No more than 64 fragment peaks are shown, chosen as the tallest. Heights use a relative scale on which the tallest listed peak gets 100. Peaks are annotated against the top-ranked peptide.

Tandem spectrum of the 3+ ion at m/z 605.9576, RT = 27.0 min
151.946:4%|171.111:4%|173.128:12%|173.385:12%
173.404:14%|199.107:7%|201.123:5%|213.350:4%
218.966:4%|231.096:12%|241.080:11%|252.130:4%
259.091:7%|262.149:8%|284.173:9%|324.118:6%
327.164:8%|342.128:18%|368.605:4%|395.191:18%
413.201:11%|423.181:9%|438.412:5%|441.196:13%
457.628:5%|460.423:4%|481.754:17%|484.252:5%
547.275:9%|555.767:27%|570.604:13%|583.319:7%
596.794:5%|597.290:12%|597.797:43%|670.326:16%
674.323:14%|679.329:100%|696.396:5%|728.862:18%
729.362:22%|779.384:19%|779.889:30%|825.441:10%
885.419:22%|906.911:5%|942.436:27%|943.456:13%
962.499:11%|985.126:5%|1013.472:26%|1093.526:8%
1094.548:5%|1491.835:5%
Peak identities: {"284.17": "y2 +HK", "484.25": "y4 +AE", "583.32": "y5 +V", "696.40": "y6 +L", "825.44": "y7 +E", "962.50": "y8 +H", "481.75": "y8^2", "1093.53": "y9 +M", "547.28": "y9^2", "597.80": "y10^2 +T", "679.33": "y11^2 +Y", "728.86": "y12^2 +V", "779.38": "y13^2 +T", "259.09": "b2 +EE", "670.33": "y11-H2O^2", "241.08": "b2-H2O", "342.13": "b3-H2O", "441.20": "b4-H2O", "231.10": "a2", "171.11": "internal VA", "173.13": "internal TV-CO", "201.12": "internal TV", "729.36": "y12^2 iso1", "779.89": "y13^2 iso1"}
Peptide: EETVYTMHELVAEHK
Reliability: secure, 99%
PTMs: none; Elemental formula: C79H122N20O27S; Monoisotopic mass: 1814.8509 Da; Mass error: +0.0 ppm; Explained intensity: 57%; Bonds covered: 11 of 14; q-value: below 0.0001; Protein match: L-glyceraldehyde 3-phosphate reductase (gpr1, A0A0D8FWV0); Position in protein: 133-147; Protein's organism: Ferrimicrobium acidiphilum; Observed mass: 1814.851 Da; Termini: one end was not made by the enzyme

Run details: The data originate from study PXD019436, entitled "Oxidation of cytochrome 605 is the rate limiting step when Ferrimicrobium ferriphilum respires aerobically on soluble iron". The specimen is from Ferrimicrobium acidiphilum DSM 19497. Enzymatic digestion was performed using trypsin. MS instrument: Orbitrap Fusion | fragmentation: HCD.